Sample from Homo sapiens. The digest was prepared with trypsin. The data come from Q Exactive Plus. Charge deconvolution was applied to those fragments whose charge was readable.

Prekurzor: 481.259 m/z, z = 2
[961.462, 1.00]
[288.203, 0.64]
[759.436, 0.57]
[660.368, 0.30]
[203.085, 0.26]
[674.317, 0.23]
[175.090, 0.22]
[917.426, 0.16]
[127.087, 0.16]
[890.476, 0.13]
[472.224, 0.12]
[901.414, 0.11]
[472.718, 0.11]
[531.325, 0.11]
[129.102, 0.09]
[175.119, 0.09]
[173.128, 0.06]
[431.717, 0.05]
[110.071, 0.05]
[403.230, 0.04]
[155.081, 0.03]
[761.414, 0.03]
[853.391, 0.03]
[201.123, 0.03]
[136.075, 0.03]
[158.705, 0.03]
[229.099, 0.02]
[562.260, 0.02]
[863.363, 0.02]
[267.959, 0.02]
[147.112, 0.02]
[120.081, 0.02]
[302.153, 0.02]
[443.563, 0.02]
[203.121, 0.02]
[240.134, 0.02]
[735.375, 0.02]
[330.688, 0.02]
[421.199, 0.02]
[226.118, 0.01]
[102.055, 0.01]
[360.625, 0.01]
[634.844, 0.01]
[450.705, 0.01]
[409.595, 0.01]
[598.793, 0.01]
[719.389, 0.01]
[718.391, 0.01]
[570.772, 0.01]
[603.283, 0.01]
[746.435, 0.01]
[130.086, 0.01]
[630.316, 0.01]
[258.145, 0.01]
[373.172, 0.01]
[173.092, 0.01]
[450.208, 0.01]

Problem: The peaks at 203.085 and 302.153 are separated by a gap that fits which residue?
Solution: With a residue mass of 99.068, valine (V) matches the gap of 99.068.

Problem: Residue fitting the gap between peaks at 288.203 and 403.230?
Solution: With a residue mass of 115.027, aspartate (D) matches the gap of 115.027.

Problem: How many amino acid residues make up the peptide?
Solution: The peptide is 8 residues long.

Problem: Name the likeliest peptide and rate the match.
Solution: {"AMVEKDIR": "99%"}

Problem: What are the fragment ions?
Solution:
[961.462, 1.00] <?>
[288.203, 0.64] <y2>
[759.436, 0.57] <y6>
[660.368, 0.30] <y5>
[203.085, 0.26] <b2>
[674.317, 0.23] <b6>
[175.090, 0.22] <a2>
[917.426, 0.16] <?>
[127.087, 0.16] <?>
[890.476, 0.13] <y7>
[472.224, 0.12] <?>
[901.414, 0.11] <?>
[472.718, 0.11] <?>
[531.325, 0.11] <y4>
[129.102, 0.09] <?>
[175.119, 0.09] <y1>
[173.128, 0.06] <?>
[431.717, 0.05] <?>
[110.071, 0.05] <?>
[403.230, 0.04] <y3>
[155.081, 0.03] <?>
[761.414, 0.03] <?>
[853.391, 0.03] <?>
[201.123, 0.03] <?>
[136.075, 0.03] <?>
[158.705, 0.03] <?>
[229.099, 0.02] <?>
[562.260, 0.02] <?>
[863.363, 0.02] <?>
[267.959, 0.02] <?>
[147.112, 0.02] <?>
[120.081, 0.02] <?>
[302.153, 0.02] <b3>
[443.563, 0.02] <?>
[203.121, 0.02] <?>
[240.134, 0.02] <internal-EK-H2O>
[735.375, 0.02] <?>
[330.688, 0.02] <y5(2+)>
[421.199, 0.02] <?>
[226.118, 0.01] <?>
[102.055, 0.01] <imm(E)>
[360.625, 0.01] <?>
[634.844, 0.01] <?>
[450.705, 0.01] <?>
[409.595, 0.01] <?>
[598.793, 0.01] <?>
[719.389, 0.01] <?>
[718.391, 0.01] <?>
[570.772, 0.01] <?>
[603.283, 0.01] <?>
[746.435, 0.01] <?>
[130.086, 0.01] <?>
[630.316, 0.01] <?>
[258.145, 0.01] <internal-EK>
[373.172, 0.01] <internal-EKD>
[173.092, 0.01] <?>
[450.208, 0.01] <?>

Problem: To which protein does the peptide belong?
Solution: Intermembrane lipid transfer protein VPS13C (VPS13C, Q709C8), residues 793 to 800.

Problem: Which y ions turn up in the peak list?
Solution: y1, y2, y3, y4, y5, y6 and y7.